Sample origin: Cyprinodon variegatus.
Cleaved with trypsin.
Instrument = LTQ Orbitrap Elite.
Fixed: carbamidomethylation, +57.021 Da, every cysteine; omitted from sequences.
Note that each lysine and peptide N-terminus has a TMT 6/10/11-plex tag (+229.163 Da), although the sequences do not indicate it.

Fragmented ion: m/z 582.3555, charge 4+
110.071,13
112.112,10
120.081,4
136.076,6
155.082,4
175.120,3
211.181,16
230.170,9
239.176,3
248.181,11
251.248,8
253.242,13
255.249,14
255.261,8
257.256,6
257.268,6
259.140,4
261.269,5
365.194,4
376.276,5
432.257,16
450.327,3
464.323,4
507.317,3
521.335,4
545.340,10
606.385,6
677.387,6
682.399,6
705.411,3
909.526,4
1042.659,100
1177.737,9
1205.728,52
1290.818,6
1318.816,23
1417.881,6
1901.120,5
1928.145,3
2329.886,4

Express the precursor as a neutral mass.
In daltons, 2325.393, from (m/z − 1.00728) × 4.

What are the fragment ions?
110.071 = Imm-H | 136.076 = Imm-Y | 175.120 = y(1) | 230.170 = intact tag | 259.140 = y(2)-NH3 | 365.194 = internal LNH | 432.257 = y(4) | 464.323 = b(5)^2+ | 545.340 = y(5) | 682.399 = y(6) | 909.526 = y(8) | 1042.659 = b(6) | 1177.737 = a(7) | 1205.728 = b(7) | 1290.818 = a(8) | 1318.816 = b(8) | 1417.881 = b(9)

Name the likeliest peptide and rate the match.
KLGGLDYLVLNHIGVTR (99%)

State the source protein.
Hydroxysteroid (11-beta) dehydrogenase 1-like a (A0A3Q2EB19), residues 108 to 124.

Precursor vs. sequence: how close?
That is an error of -0.4 ppm, since the calculated m/z is 582.3557.